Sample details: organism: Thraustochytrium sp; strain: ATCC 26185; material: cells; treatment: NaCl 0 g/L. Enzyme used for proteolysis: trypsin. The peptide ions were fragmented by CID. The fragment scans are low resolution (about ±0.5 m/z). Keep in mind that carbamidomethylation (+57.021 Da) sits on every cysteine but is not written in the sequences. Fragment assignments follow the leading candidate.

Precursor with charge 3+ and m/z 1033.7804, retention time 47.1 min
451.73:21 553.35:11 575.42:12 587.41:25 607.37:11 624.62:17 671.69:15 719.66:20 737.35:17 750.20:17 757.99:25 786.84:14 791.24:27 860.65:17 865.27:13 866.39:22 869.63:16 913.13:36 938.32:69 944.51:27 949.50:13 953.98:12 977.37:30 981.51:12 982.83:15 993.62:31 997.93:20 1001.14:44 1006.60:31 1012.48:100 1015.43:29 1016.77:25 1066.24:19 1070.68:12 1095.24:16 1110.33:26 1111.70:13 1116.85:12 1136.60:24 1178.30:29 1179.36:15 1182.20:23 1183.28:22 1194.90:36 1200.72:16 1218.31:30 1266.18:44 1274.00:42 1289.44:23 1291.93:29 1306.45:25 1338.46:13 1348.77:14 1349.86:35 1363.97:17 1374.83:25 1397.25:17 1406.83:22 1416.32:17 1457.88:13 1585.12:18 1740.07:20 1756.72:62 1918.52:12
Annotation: b16+ at 1756.72 | y21++ at 1218.31 | y22++ at 1291.93 | b12+ at 1306.45 | y13++ at 757.99 | b12-NH3+ at 1289.44 | y7+ at 866.39 | y18++ at 1066.24 | y25-H2O++ at 1397.25 | y6+ at 737.35 | y24++ at 1348.77 | y12+ at 1457.88 | y16++ at 953.98 | y8+ at 981.51 | b20++ at 1116.85 | y5-NH3+ at 607.37 | y4+ at 553.35
ID: WTDGGFGCSSHNYDGDM(ox)LTDELAQIHR isolated at M+1
Posterior probability: 80%
Other candidates: WTDGGFGCSSHN(deam)YDGDM(ox)LTDELAQIHR (prob. 5%)